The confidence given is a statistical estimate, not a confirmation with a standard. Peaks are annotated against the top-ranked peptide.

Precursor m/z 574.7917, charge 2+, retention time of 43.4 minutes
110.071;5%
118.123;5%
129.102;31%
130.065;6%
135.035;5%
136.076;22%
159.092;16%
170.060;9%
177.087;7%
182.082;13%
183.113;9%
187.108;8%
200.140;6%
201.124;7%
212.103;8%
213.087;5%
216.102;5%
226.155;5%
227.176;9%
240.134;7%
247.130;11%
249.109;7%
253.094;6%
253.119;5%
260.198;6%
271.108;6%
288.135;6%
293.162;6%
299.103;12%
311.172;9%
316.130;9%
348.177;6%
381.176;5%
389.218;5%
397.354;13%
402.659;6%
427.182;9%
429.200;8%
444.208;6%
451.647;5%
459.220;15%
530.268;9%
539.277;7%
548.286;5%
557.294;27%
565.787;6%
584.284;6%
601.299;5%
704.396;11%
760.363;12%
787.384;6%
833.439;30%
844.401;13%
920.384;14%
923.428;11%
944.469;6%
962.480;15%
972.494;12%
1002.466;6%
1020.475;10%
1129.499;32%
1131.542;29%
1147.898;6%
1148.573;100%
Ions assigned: 136.076 [Imm-Y], 159.092 [Imm-W], 177.087 [y2], 226.155 [b2], 389.218 [b3], 530.268 [b9++], 548.286 [y5], 565.787 [precursor-H2O++], 584.284 [internal-PDWGK], 601.299 [b5], 760.363 [y7], 787.384 [b6], 844.401 [b7], 923.428 [y8], 972.494 [b8], 1002.466 [y9-H2O], 1020.475 [y9], 1148.573 [precursor]
Best match: KPYPDWGKSA
Estimated probability: 0.99
Could also be: none close
Modifications: none | Elemental formula: C54H77N13O15 | Precursor error: +2.3 ppm | Explained intensity: 35%

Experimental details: Sample origin: Homo sapiens. Conditions of this sample: material: primary tumor tissue (large intestine); clinical group: mucinous adenocarcinoma; extract: HLA class I peptides (W6/32 immunoprecipitation). The samples were not digested with a protease. Source instrument: Orbitrap Ascend.